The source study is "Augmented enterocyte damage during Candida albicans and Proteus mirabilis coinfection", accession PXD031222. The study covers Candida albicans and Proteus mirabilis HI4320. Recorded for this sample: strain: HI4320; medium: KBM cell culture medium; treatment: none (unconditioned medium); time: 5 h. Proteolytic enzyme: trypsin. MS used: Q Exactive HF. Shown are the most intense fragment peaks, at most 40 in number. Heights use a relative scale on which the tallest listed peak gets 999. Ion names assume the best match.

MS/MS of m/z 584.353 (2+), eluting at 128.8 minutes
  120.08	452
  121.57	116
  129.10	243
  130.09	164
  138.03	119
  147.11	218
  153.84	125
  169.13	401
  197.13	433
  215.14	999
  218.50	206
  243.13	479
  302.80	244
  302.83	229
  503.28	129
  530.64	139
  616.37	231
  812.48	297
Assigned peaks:
y(1)-H2O: 129.10
y(1)-NH3: 130.09
y(1): 147.11
int(PV-CO): 169.13
int(PV): 197.13
a(2): 215.14
b(2): 243.13
y(5): 503.28
y(6): 616.37
y(8): 812.48
First choice: ELLPVLEGVAK, 0.99
Modified residues: none
Formula: C54H94N12O16
Matched intensity: 69%
Backbone bonds with an ion: 5 of 10
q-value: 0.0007
Protein: Chaperonin GroEL (groEL, B4EXE2)
Residues: 232-242
Taxon: Proteus mirabilis
Measured neutral mass: 1166.691 Da
Residues whose order the peaks leave open: E1-L2, P4-V5, E7-A10